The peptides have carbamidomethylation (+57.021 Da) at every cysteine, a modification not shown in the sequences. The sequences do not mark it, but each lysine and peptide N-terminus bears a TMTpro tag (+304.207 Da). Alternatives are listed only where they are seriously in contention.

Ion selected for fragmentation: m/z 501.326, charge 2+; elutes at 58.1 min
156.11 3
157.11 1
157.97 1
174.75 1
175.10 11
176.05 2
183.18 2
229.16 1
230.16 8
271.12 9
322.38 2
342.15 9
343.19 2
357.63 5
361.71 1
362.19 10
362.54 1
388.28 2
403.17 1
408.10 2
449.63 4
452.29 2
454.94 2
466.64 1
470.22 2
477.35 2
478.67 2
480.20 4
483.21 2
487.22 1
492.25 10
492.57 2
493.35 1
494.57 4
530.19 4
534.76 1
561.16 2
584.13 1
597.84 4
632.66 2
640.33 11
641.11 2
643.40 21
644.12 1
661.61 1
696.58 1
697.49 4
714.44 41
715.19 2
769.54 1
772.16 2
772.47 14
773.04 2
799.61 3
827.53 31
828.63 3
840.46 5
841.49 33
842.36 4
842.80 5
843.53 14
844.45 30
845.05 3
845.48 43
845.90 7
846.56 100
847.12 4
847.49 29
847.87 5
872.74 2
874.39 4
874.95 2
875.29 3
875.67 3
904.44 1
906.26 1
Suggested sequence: GPAIALR
Estimated confidence: 65%
Next best: GPALALR [30%]
Leucine and isoleucine cannot be told apart here.
Marked peaks for the first candidate: b5 714.44; b6 827.53; b4 643.40; y6 640.33; y1 175.10; b1 362.19; precursor-H2O^2 492.25; y3-NH3 342.15; y2-NH3 271.12; b3 530.19; b6 13C 828.63; a6 799.61

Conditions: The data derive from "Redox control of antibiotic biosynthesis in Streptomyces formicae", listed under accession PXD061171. The analysed material came from Streptomyces formicae. Sample details: material: whole-cell biomass; medium: SFM agar; time: 5 days growth. Cleaved with trypsin. Data were collected with CID fragmentation on Orbitrap Eclipse. Fragment tolerance: 0.5 m/z.